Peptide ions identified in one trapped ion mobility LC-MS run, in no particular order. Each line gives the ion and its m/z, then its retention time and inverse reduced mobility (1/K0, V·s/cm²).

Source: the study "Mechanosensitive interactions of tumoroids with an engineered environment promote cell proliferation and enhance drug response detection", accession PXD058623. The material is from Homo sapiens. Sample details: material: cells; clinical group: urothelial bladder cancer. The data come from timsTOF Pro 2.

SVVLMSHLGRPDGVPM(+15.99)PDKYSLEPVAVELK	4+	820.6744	32.8	1.032
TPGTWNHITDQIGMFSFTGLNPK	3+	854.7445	39.9	1.054
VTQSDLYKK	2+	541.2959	8.3	0.852
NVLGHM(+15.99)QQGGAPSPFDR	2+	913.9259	18.1	1.095
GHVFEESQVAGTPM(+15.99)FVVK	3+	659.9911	27.0	0.898
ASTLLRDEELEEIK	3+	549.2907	24.8	0.801
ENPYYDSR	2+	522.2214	10.5	0.832
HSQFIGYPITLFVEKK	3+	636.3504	35.1	0.913
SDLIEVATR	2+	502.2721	22.9	0.802
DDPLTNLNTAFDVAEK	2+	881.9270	37.7	1.054
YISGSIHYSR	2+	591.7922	12.6	0.904
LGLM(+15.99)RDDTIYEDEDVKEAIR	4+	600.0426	25.1	0.830
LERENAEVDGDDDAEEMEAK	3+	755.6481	13.6	0.875
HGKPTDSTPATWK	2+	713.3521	8.9	0.948
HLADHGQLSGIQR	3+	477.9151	10.5	0.788